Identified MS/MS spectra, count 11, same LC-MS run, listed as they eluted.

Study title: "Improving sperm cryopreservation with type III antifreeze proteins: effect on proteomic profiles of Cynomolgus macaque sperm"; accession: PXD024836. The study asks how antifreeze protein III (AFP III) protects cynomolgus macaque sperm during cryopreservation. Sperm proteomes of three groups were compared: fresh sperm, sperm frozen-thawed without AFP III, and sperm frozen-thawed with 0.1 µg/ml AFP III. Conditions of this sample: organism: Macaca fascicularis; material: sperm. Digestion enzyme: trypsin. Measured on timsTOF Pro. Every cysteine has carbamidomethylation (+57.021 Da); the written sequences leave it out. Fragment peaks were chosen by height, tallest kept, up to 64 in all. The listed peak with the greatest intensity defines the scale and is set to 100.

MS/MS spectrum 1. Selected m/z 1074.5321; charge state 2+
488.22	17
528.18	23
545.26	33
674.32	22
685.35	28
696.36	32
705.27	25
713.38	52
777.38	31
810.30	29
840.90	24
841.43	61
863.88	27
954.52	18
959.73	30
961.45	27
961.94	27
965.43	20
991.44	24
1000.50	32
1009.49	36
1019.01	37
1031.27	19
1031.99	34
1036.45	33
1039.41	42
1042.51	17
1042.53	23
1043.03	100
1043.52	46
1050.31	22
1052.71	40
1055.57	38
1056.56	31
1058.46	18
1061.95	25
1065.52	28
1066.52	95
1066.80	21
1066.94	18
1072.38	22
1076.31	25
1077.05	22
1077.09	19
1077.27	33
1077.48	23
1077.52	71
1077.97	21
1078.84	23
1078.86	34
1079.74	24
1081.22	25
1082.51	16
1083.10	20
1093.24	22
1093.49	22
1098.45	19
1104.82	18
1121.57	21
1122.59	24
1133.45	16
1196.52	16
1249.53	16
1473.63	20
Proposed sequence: LLQDKDQLTQQM(+15.99)QQGTTR, 90%
Error: -6.7 ppm
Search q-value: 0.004
Matched peaks:
488.22	17	unknown
528.18	23	unknown
545.26	33	y5-NH3
674.32	22	unknown
685.35	28	unknown
696.36	32	b6-NH3
705.27	25	unknown
713.38	52	b6
777.38	31	unknown
810.30	29	unknown
840.90	24	unknown
841.43	61	b7
863.88	27	unknown
954.52	18	b8
959.73	30	unknown
961.45	27	y16++
961.94	27	unknown
965.43	20	y8
991.44	24	unknown
1000.50	32	unknown
1009.49	36	y17-NH3++
1019.01	37	unknown
1031.27	19	unknown
1031.99	34	unknown
1036.45	33	unknown
1039.41	42	unknown
1042.51	17	unknown
1042.53	23	precursor-CH4SO++
1043.03	100	unknown
1043.52	46	unknown
1050.31	22	unknown
1052.71	40	unknown
1055.57	38	b9
1056.56	31	unknown
1058.46	18	unknown
1061.95	25	unknown
1065.52	28	precursor-H2O++
1066.52	95	unknown
1066.80	21	unknown
1066.94	18	unknown
1072.38	22	unknown
1076.31	25	unknown
1077.05	22	unknown
1077.09	19	unknown
1077.27	33	unknown
1077.48	23	unknown
1077.52	71	unknown
1077.97	21	unknown
1078.84	23	unknown
1078.86	34	unknown
1079.74	24	unknown
1081.22	25	unknown
1082.51	16	unknown
1083.10	20	unknown
1093.24	22	unknown
1093.49	22	y9
1098.45	19	unknown
1104.82	18	unknown
1121.57	21	unknown
1122.59	24	unknown
1133.45	16	unknown
1196.52	16	unknown
1249.53	16	unknown
1473.63	20	unknown

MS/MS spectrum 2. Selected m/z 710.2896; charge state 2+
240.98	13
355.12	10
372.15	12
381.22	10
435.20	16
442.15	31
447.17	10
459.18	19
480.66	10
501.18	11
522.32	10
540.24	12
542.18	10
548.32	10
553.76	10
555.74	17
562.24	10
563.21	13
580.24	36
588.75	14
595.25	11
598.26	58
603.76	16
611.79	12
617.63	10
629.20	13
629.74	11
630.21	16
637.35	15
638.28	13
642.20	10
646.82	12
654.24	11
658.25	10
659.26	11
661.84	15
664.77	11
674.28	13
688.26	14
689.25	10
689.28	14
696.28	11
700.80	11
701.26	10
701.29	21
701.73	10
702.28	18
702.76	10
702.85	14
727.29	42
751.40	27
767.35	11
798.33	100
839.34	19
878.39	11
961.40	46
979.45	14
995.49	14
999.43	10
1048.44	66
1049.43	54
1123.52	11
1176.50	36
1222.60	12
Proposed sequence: NEQSYAEYMER, 99%
Error: -8.9 ppm
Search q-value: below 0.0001
Matched peaks:
240.98	13	unknown
355.12	10	b3-NH3
372.15	12	b3
381.22	10	unknown
435.20	16	y3
442.15	31	b4-NH3
447.17	10	unknown
459.18	19	b4
480.66	10	unknown
501.18	11	unknown
522.32	10	unknown
540.24	12	unknown
542.18	10	unknown
548.32	10	unknown
553.76	10	unknown
555.74	17	unknown
562.24	10	unknown
563.21	13	unknown
580.24	36	y9-NH3++
588.75	14	y9++
595.25	11	unknown
598.26	58	y4
603.76	16	unknown
611.79	12	unknown
617.63	10	unknown
629.20	13	unknown
629.74	11	unknown
630.21	16	unknown
637.35	15	unknown
638.28	13	unknown
642.20	10	unknown
646.82	12	unknown
654.24	11	unknown
658.25	10	unknown
659.26	11	unknown
661.84	15	unknown
664.77	11	unknown
674.28	13	unknown
688.26	14	unknown
689.25	10	unknown
689.28	14	unknown
696.28	11	unknown
700.80	11	unknown
701.26	10	unknown
701.29	21	precursor-H2O++
701.73	10	unknown
702.28	18	unknown
702.76	10	unknown
702.85	14	unknown
727.29	42	y5
751.40	27	unknown
767.35	11	unknown
798.33	100	y6
839.34	19	unknown
878.39	11	unknown
961.40	46	y7
979.45	14	unknown
995.49	14	unknown
999.43	10	unknown
1048.44	66	y8
1049.43	54	unknown
1123.52	11	unknown
1176.50	36	y9
1222.60	12	unknown

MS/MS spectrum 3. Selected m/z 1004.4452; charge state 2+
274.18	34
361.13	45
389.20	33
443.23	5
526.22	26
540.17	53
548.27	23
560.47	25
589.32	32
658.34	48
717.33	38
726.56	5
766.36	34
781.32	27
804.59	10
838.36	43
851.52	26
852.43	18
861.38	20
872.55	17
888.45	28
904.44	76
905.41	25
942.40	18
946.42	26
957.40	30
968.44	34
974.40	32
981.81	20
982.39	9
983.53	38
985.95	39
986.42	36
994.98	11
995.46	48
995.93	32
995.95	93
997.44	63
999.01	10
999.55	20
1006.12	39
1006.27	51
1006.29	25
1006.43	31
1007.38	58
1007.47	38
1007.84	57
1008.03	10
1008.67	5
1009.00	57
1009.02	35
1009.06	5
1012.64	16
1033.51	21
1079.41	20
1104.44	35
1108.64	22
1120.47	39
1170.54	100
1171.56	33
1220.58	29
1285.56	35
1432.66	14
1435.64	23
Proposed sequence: EAFEVFDHESNNTVDVR, 90%
Error: -10.5 ppm
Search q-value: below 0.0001
Matched peaks:
274.18	34	unknown
361.13	45	unknown
389.20	33	unknown
443.23	5	unknown
526.22	26	unknown
540.17	53	unknown
548.27	23	unknown
560.47	25	unknown
589.32	32	y5
658.34	48	unknown
717.33	38	unknown
726.56	5	unknown
766.36	34	y13++
781.32	27	unknown
804.59	10	unknown
838.36	43	b7
851.52	26	unknown
852.43	18	unknown
861.38	20	unknown
872.55	17	unknown
888.45	28	unknown
904.44	76	y8
905.41	25	unknown
942.40	18	unknown
946.42	26	unknown
957.40	30	b8-H2O
968.44	34	unknown
974.40	32	unknown
981.81	20	unknown
982.39	9	unknown
983.53	38	unknown
985.95	39	unknown
986.42	36	unknown
994.98	11	unknown
995.46	48	precursor-H2O++
995.93	32	unknown
995.95	93	precursor-NH3++
997.44	63	unknown
999.01	10	unknown
999.55	20	unknown
1006.12	39	unknown
1006.27	51	unknown
1006.29	25	unknown
1006.43	31	unknown
1007.38	58	unknown
1007.47	38	unknown
1007.84	57	unknown
1008.03	10	unknown
1008.67	5	unknown
1009.00	57	unknown
1009.02	35	unknown
1009.06	5	unknown
1012.64	16	unknown
1033.51	21	y9
1079.41	20	unknown
1104.44	35	b9
1108.64	22	unknown
1120.47	39	unknown
1170.54	100	y10
1171.56	33	unknown
1220.58	29	unknown
1285.56	35	y11
1432.66	14	y12
1435.64	23	unknown

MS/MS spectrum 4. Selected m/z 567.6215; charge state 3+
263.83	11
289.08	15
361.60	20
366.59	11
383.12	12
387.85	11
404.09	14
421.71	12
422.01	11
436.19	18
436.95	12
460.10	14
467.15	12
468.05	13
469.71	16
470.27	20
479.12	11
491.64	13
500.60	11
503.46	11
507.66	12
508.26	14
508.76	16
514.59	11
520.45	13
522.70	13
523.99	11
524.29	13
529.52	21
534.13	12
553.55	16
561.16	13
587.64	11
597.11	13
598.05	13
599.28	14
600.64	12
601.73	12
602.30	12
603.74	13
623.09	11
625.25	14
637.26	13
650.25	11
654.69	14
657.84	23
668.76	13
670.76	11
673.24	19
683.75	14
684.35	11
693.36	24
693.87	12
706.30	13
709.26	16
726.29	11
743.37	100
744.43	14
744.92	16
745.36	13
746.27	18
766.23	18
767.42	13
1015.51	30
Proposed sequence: DTVAIWSGKPPLCEK, 90%
Error: -10.4 ppm
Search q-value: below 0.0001
Matched peaks:
263.83	11	unknown
289.08	15	unknown
361.60	20	unknown
366.59	11	unknown
383.12	12	unknown
387.85	11	unknown
404.09	14	unknown
421.71	12	unknown
422.01	11	unknown
436.19	18	unknown
436.95	12	unknown
460.10	14	unknown
467.15	12	unknown
468.05	13	unknown
469.71	16	unknown
470.27	20	internal-VAIW
479.12	11	unknown
491.64	13	unknown
500.60	11	unknown
503.46	11	unknown
507.66	12	unknown
508.26	14	y9++
508.76	16	unknown
514.59	11	unknown
520.45	13	unknown
522.70	13	unknown
523.99	11	unknown
524.29	13	unknown
529.52	21	unknown
534.13	12	unknown
553.55	16	unknown
561.16	13	unknown
587.64	11	unknown
597.11	13	unknown
598.05	13	unknown
599.28	14	unknown
600.64	12	unknown
601.73	12	unknown
602.30	12	unknown
603.74	13	unknown
623.09	11	unknown
625.25	14	unknown
637.26	13	unknown
650.25	11	unknown
654.69	14	unknown
657.84	23	y11++
668.76	13	unknown
670.76	11	unknown
673.24	19	unknown
683.75	14	unknown
684.35	11	y12-H2O++
693.36	24	y12++
693.87	12	unknown
706.30	13	unknown
709.26	16	unknown
726.29	11	unknown
743.37	100	y6
744.43	14	unknown
744.92	16	unknown
745.36	13	unknown
746.27	18	unknown
766.23	18	unknown
767.42	13	unknown
1015.51	30	y9

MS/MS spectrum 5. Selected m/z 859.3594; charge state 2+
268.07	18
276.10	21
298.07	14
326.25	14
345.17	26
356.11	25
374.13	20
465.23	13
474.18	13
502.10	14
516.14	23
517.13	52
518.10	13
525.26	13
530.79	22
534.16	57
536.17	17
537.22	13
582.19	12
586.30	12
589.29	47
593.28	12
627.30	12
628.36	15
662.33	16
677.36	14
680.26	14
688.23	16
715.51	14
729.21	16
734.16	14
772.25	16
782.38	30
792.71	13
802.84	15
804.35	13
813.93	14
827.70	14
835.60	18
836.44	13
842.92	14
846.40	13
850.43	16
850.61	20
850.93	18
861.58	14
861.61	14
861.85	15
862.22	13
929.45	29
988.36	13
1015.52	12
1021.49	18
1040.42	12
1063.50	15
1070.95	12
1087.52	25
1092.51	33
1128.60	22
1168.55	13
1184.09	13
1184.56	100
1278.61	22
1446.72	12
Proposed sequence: NGSDCPGTFCLFQSK, 90%
Error: -11.3 ppm
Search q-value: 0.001
Matched peaks:
268.07	18	unknown
276.10	21	unknown
298.07	14	unknown
326.25	14	unknown
345.17	26	y3-NH3
356.11	25	b4-H2O
374.13	20	b4
465.23	13	y7++
474.18	13	unknown
502.10	14	unknown
516.14	23	b5-H2O
517.13	52	b5-NH3
518.10	13	unknown
525.26	13	unknown
530.79	22	unknown
534.16	57	b5
536.17	17	unknown
537.22	13	unknown
582.19	12	unknown
586.30	12	unknown
589.29	47	unknown
593.28	12	unknown
627.30	12	unknown
628.36	15	unknown
662.33	16	unknown
677.36	14	unknown
680.26	14	unknown
688.23	16	b7
715.51	14	unknown
729.21	16	unknown
734.16	14	unknown
772.25	16	b8-NH3
782.38	30	y6
792.71	13	unknown
802.84	15	unknown
804.35	13	unknown
813.93	14	unknown
827.70	14	unknown
835.60	18	unknown
836.44	13	unknown
842.92	14	unknown
846.40	13	unknown
850.43	16	unknown
850.61	20	unknown
850.93	18	unknown
861.58	14	unknown
861.61	14	unknown
861.85	15	unknown
862.22	13	unknown
929.45	29	y7
988.36	13	unknown
1015.52	12	unknown
1021.49	18	unknown
1040.42	12	unknown
1063.50	15	unknown
1070.95	12	unknown
1087.52	25	y9
1092.51	33	unknown
1128.60	22	unknown
1168.55	13	unknown
1184.09	13	unknown
1184.56	100	y10
1278.61	22	unknown
1446.72	12	unknown

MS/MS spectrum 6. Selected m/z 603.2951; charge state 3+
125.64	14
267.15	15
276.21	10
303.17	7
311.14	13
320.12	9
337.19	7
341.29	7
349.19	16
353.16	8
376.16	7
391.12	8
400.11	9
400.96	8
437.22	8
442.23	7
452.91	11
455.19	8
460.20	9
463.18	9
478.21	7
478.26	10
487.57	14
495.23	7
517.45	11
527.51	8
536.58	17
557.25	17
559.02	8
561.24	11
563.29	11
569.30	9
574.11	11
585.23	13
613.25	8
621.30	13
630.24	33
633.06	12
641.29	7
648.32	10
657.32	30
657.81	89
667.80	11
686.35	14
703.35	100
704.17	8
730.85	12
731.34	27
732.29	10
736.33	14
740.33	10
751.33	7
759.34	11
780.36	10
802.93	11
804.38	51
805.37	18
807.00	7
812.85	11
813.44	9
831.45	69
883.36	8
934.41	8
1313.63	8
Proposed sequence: SLFFGDYFKPESDKK, 90%
Error: -10.7 ppm
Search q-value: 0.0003
Matched peaks:
125.64	14	unknown
267.15	15	unknown
276.21	10	unknown
303.17	7	unknown
311.14	13	unknown
320.12	9	internal-FGD
337.19	7	unknown
341.29	7	unknown
349.19	16	unknown
353.16	8	unknown
376.16	7	unknown
391.12	8	unknown
400.11	9	unknown
400.96	8	unknown
437.22	8	unknown
442.23	7	internal-KPES
452.91	11	unknown
455.19	8	unknown
460.20	9	internal-ESDK
463.18	9	unknown
478.21	7	unknown
478.26	10	unknown
487.57	14	y12+++
495.23	7	unknown
517.45	11	unknown
527.51	8	unknown
536.58	17	unknown
557.25	17	internal-PESDK
559.02	8	unknown
561.24	11	unknown
563.29	11	unknown
569.30	9	unknown
574.11	11	unknown
585.23	13	unknown
613.25	8	unknown
621.30	13	unknown
630.24	33	unknown
633.06	12	unknown
641.29	7	unknown
648.32	10	unknown
657.32	30	y11++
657.81	89	unknown
667.80	11	unknown
686.35	14	unknown
703.35	100	y6
704.17	8	unknown
730.85	12	y12++
731.34	27	unknown
732.29	10	unknown
736.33	14	unknown
740.33	10	unknown
751.33	7	unknown
759.34	11	unknown
780.36	10	unknown
802.93	11	unknown
804.38	51	y13++
805.37	18	unknown
807.00	7	unknown
812.85	11	unknown
813.44	9	y7-H2O
831.45	69	y7
883.36	8	unknown
934.41	8	unknown
1313.63	8	y11

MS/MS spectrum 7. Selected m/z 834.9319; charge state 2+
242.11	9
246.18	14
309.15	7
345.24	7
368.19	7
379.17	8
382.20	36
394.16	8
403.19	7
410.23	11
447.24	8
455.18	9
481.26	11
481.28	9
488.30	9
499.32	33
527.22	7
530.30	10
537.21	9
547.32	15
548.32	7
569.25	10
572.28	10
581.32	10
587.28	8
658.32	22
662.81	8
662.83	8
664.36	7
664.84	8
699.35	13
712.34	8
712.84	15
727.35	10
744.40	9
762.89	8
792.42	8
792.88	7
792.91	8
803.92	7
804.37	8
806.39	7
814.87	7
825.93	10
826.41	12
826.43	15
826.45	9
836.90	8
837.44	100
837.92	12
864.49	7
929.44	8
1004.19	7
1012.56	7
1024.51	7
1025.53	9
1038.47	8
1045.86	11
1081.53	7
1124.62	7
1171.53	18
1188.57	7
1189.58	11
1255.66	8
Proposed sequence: SPGTAMIFHDIPGVVK, 90%
Error: -12.7 ppm
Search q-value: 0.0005
Matched peaks:
242.11	9	b3
246.18	14	y2
309.15	7	unknown
345.24	7	y3
368.19	7	unknown
379.17	8	unknown
382.20	36	unknown
394.16	8	unknown
403.19	7	unknown
410.23	11	unknown
447.24	8	unknown
455.18	9	unknown
481.26	11	unknown
481.28	9	unknown
488.30	9	unknown
499.32	33	y5
527.22	7	b6-H2O
530.30	10	unknown
537.21	9	unknown
547.32	15	unknown
548.32	7	unknown
569.25	10	unknown
572.28	10	unknown
581.32	10	unknown
587.28	8	unknown
658.32	22	b7
662.81	8	unknown
662.83	8	b13++
664.36	7	unknown
664.84	8	unknown
699.35	13	unknown
712.34	8	b14++
712.84	15	unknown
727.35	10	unknown
744.40	9	unknown
762.89	8	unknown
792.42	8	unknown
792.88	7	unknown
792.91	8	unknown
803.92	7	unknown
804.37	8	unknown
806.39	7	unknown
814.87	7	unknown
825.93	10	precursor-H2O++
826.41	12	unknown
826.43	15	precursor-NH3++
826.45	9	unknown
836.90	8	unknown
837.44	100	unknown
837.92	12	unknown
864.49	7	y8
929.44	8	unknown
1004.19	7	unknown
1012.56	7	unknown
1024.51	7	unknown
1025.53	9	unknown
1038.47	8	unknown
1045.86	11	unknown
1081.53	7	unknown
1124.62	7	y10
1171.53	18	unknown
1188.57	7	unknown
1189.58	11	unknown
1255.66	8	y11

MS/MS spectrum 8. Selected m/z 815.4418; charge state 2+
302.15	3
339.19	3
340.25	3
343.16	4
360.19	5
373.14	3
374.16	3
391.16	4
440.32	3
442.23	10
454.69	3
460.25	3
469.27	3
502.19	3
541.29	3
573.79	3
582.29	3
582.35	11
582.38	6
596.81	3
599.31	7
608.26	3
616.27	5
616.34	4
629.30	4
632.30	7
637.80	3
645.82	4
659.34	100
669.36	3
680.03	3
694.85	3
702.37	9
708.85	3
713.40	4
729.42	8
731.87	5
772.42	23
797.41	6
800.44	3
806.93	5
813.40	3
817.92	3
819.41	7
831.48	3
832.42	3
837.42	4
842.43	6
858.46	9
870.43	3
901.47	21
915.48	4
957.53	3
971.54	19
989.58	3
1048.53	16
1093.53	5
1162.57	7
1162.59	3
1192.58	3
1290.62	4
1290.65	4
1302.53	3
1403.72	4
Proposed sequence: IIIQNFEIPTTANR, 99%
Error: -12.0 ppm
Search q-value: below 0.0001
Matched peaks:
302.15	3	unknown
339.19	3	unknown
340.25	3	b3
343.16	4	unknown
360.19	5	y3
373.14	3	unknown
374.16	3	unknown
391.16	4	internal-NFE
440.32	3	unknown
442.23	10	y8-H2O++
454.69	3	unknown
460.25	3	unknown
469.27	3	unknown
502.19	3	unknown
541.29	3	unknown
573.79	3	unknown
582.29	3	unknown
582.35	11	b5
582.38	6	unknown
596.81	3	unknown
599.31	7	unknown
608.26	3	unknown
616.27	5	unknown
616.34	4	unknown
629.30	4	unknown
632.30	7	unknown
637.80	3	unknown
645.82	4	y11++
659.34	100	y6
669.36	3	unknown
680.03	3	unknown
694.85	3	unknown
702.37	9	y12++
708.85	3	unknown
713.40	4	unknown
729.42	8	b6
731.87	5	unknown
772.42	23	y7
797.41	6	unknown
800.44	3	unknown
806.93	5	precursor-NH3++
813.40	3	unknown
817.92	3	unknown
819.41	7	unknown
831.48	3	unknown
832.42	3	unknown
837.42	4	unknown
842.43	6	unknown
858.46	9	b7
870.43	3	unknown
901.47	21	y8
915.48	4	unknown
957.53	3	unknown
971.54	19	b8
989.58	3	unknown
1048.53	16	y9
1093.53	5	unknown
1162.57	7	unknown
1162.59	3	y10
1192.58	3	unknown
1290.62	4	unknown
1290.65	4	y11
1302.53	3	unknown
1403.72	4	y12

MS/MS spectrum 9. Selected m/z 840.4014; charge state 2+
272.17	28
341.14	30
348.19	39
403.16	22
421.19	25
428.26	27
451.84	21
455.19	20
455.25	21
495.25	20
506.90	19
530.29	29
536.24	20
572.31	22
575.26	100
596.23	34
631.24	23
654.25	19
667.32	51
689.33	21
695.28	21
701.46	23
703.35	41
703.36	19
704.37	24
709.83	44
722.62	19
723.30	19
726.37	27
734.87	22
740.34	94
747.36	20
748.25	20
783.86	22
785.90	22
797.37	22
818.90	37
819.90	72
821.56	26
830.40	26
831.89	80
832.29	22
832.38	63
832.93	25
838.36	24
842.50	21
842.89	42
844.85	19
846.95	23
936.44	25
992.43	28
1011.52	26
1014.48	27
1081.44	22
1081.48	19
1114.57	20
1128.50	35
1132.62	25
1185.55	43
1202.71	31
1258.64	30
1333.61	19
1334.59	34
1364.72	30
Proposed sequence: SLFFGDYFKPESDK, 90%
Error: +0.2 ppm
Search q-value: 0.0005
Matched peaks:
272.17	28	unknown
341.14	30	unknown
348.19	39	b3
403.16	22	unknown
421.19	25	unknown
428.26	27	unknown
451.84	21	unknown
455.19	20	unknown
455.25	21	unknown
495.25	20	b4
506.90	19	unknown
530.29	29	unknown
536.24	20	unknown
572.31	22	unknown
575.26	100	y5
596.23	34	unknown
631.24	23	unknown
654.25	19	unknown
667.32	51	b6
689.33	21	unknown
695.28	21	unknown
701.46	23	unknown
703.35	41	unknown
703.36	19	y6
704.37	24	unknown
709.83	44	b12++
722.62	19	unknown
723.30	19	unknown
726.37	27	unknown
734.87	22	unknown
740.34	94	y12++
747.36	20	unknown
748.25	20	unknown
783.86	22	unknown
785.90	22	unknown
797.37	22	unknown
818.90	37	unknown
819.90	72	unknown
821.56	26	unknown
830.40	26	unknown
831.89	80	precursor-NH3++
832.29	22	unknown
832.38	63	unknown
832.93	25	unknown
838.36	24	unknown
842.50	21	unknown
842.89	42	unknown
844.85	19	unknown
846.95	23	unknown
936.44	25	unknown
992.43	28	unknown
1011.52	26	unknown
1014.48	27	unknown
1081.44	22	unknown
1081.48	19	unknown
1114.57	20	unknown
1128.50	35	y9
1132.62	25	unknown
1185.55	43	y10
1202.71	31	unknown
1258.64	30	unknown
1333.61	19	unknown
1334.59	34	unknown
1364.72	30	unknown

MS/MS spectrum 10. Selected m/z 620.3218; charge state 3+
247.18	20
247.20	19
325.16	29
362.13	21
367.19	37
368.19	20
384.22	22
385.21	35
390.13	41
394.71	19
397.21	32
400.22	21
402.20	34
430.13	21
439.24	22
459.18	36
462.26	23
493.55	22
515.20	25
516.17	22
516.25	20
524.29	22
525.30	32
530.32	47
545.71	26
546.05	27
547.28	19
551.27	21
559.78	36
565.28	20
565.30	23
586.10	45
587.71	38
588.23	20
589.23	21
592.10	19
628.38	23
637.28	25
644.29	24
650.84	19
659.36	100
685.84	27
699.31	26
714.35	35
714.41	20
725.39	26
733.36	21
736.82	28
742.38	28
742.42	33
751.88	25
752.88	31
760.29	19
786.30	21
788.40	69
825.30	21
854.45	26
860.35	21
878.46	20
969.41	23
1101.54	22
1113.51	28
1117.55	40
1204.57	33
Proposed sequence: ILMPSLSPTMEEGNIVK, 90%
Error: -7.8 ppm
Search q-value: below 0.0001
Matched peaks:
247.18	20	unknown
247.20	19	unknown
325.16	29	unknown
362.13	21	internal-TME
367.19	37	unknown
368.19	20	unknown
384.22	22	internal-GNIV
385.21	35	unknown
390.13	41	internal-MEE
394.71	19	y7++
397.21	32	unknown
400.22	21	unknown
402.20	34	unknown
430.13	21	unknown
439.24	22	unknown
459.18	36	unknown
462.26	23	unknown
493.55	22	unknown
515.20	25	unknown
516.17	22	unknown
516.25	20	unknown
524.29	22	b5-H2O
525.30	32	unknown
530.32	47	y5
545.71	26	unknown
546.05	27	unknown
547.28	19	unknown
551.27	21	unknown
559.78	36	unknown
565.28	20	unknown
565.30	23	unknown
586.10	45	unknown
587.71	38	unknown
588.23	20	internal-PTMEE
589.23	21	unknown
592.10	19	unknown
628.38	23	unknown
637.28	25	unknown
644.29	24	unknown
650.84	19	unknown
659.36	100	y6
685.84	27	unknown
699.31	26	unknown
714.35	35	unknown
714.41	20	a7
725.39	26	unknown
733.36	21	unknown
736.82	28	unknown
742.38	28	y14-H2O++
742.42	33	b7
751.88	25	unknown
752.88	31	unknown
760.29	19	unknown
786.30	21	unknown
788.40	69	y7
825.30	21	unknown
854.45	26	unknown
860.35	21	unknown
878.46	20	unknown
969.41	23	unknown
1101.54	22	unknown
1113.51	28	unknown
1117.55	40	y10
1204.57	33	y11

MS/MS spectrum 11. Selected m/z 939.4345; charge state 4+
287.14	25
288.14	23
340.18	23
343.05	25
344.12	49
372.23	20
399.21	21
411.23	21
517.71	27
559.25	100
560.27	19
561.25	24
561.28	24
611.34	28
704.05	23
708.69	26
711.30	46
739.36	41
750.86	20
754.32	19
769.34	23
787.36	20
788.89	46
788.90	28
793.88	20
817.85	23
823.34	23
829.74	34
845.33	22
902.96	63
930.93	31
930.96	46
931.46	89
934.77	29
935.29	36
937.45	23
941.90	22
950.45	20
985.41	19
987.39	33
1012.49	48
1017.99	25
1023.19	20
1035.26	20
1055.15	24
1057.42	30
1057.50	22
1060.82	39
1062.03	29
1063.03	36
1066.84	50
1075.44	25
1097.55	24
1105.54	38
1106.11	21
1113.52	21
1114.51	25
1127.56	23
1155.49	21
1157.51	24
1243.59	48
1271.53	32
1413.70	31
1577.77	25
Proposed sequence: ADVLCPGGCPLEEFSVYGNIVYASVSSICGAAVHR, 90%
Error: -13.3 ppm
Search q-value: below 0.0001
Matched peaks:
287.14	25	unknown
288.14	23	unknown
340.18	23	unknown
343.05	25	unknown
344.12	49	unknown
372.23	20	unknown
399.21	21	b4
411.23	21	y3
517.71	27	unknown
559.25	100	b5
560.27	19	unknown
561.25	24	unknown
561.28	24	unknown
611.34	28	unknown
704.05	23	unknown
708.69	26	unknown
711.30	46	unknown
739.36	41	y14++
750.86	20	unknown
754.32	19	unknown
769.34	23	unknown
787.36	20	unknown
788.89	46	unknown
788.90	28	y15++
793.88	20	unknown
817.85	23	unknown
823.34	23	unknown
829.74	34	unknown
845.33	22	unknown
902.96	63	unknown
930.93	31	unknown
930.96	46	y18++
931.46	89	y18++ isotope
934.77	29	unknown
935.29	36	unknown
937.45	23	unknown
941.90	22	unknown
950.45	20	unknown
985.41	19	unknown
987.39	33	unknown
1012.49	48	y19++
1017.99	25	unknown
1023.19	20	unknown
1035.26	20	unknown
1055.15	24	unknown
1057.42	30	unknown
1057.50	22	y10
1060.82	39	unknown
1062.03	29	y20++
1063.03	36	unknown
1066.84	50	unknown
1075.44	25	unknown
1097.55	24	unknown
1105.54	38	y21++
1106.11	21	unknown
1113.52	21	unknown
1114.51	25	unknown
1127.56	23	unknown
1155.49	21	unknown
1157.51	24	unknown
1243.59	48	y23++
1271.53	32	unknown
1413.70	31	unknown
1577.77	25	unknown